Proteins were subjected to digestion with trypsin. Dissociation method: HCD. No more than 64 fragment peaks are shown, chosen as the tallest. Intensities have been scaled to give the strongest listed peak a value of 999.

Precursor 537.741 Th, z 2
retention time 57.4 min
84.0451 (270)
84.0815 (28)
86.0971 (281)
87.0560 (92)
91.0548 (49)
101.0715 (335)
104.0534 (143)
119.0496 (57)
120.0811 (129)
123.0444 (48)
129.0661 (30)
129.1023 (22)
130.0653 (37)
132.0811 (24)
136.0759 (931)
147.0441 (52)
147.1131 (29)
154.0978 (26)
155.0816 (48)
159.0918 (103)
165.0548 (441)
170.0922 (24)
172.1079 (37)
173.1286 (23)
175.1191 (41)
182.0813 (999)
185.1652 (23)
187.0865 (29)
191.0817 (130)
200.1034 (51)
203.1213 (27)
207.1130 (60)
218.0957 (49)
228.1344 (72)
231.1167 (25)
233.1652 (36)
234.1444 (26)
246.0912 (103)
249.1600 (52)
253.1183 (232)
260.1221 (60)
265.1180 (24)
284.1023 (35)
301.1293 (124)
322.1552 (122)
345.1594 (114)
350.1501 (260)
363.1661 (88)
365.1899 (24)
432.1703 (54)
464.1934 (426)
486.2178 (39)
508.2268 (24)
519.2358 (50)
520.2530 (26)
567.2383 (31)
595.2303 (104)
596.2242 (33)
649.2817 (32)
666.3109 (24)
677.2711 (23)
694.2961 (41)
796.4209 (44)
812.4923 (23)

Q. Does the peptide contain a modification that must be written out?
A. No, there is none to report.

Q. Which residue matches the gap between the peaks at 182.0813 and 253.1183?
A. The spacing comes out at 71.0370. That corresponds to alanine (A), residue mass 71.0371.

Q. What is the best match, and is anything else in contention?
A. YWNMVQAY (almost certain)

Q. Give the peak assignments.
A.
84.0451,imm. Q-NH3
87.0560,imm. N
101.0715,imm. Q
104.0534,imm. M
136.0759,imm. Y
159.0918,imm. W
172.1079,internal-QA-CO
182.0813,y1
200.1034,internal-QA
203.1213,internal-MV-CO
218.0957,internal-NM-CO
228.1344,internal-VQ
231.1167,internal-MV
246.0912,internal-NM
253.1183,y2
301.1293,internal-WN
322.1552,a2
345.1594,internal-NMV
350.1501,b2
363.1661,y3-H2O
432.1703,internal-WNM
464.1934,b3
567.2383,a4
595.2303,b4
666.3109,a5
677.2711,b5-NH3
694.2961,b5

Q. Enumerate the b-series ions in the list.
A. b2, b3, b4 and b5.